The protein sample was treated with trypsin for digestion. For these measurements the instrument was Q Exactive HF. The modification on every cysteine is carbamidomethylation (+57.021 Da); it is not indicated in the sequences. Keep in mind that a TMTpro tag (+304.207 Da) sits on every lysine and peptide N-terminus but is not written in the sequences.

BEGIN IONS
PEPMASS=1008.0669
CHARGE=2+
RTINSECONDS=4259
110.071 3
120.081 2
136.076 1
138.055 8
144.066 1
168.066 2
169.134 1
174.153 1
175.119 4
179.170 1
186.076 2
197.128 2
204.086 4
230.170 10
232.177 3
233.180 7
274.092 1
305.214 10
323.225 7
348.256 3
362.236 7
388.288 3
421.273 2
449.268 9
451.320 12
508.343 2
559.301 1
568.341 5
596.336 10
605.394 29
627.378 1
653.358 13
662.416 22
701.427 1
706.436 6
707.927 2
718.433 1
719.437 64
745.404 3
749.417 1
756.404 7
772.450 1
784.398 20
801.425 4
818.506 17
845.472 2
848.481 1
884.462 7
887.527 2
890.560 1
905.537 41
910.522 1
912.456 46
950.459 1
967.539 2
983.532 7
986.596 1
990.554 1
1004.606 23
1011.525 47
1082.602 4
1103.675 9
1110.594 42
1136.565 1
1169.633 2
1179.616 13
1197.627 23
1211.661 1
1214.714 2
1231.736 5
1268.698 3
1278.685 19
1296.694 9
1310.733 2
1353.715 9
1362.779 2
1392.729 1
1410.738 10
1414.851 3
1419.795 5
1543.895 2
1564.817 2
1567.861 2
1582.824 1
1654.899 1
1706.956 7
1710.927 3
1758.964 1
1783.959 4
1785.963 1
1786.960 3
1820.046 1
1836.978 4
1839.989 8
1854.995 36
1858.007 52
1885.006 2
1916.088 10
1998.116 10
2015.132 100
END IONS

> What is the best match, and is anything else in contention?
#1 GSFGMQVVSVGGPGK 99%

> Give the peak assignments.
[(120.08, "imm F"), (305.21, "tag ion"), (362.24, "b1"), (421.27, "a2"), (449.27, "b2"), (451.32, "y1"), (508.34, "y2"), (568.34, "a3"), (596.34, "b3"), (605.39, "y3"), (653.36, "b4"), (662.42, "y4"), (719.44, "y5"), (756.40, "a5"), (784.40, "b5"), (818.51, "y6"), (884.46, "a6"), (887.53, "y7-H2O"), (905.54, "y7"), (912.46, "b6"), (983.53, "a7"), (986.60, "y8-H2O"), (1004.61, "y8"), (1011.53, "b7"), (1082.60, "a8"), (1103.68, "y9"), (1110.59, "b8"), (1169.63, "a9"), (1179.62, "b9-H2O"), (1197.63, "b9"), (1214.71, "y10-NH3"), (1231.74, "y10"), (1268.70, "a10"), (1278.69, "b10-H2O"), (1296.69, "b10"), (1353.72, "b11"), (1362.78, "y11"), (1392.73, "b12-H2O"), (1410.74, "b12"), (1419.80, "y12"), (1564.82, "b14"), (2015.13, "parent")]

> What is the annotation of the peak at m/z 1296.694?
m/z 1296.694: b10, the first 10 residues (GSFGMQVVSV), charge 1+.

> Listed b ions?
b1, b2, b3, b4, b5, b6, b7, b8, b9, b10, b11, b12 and b14.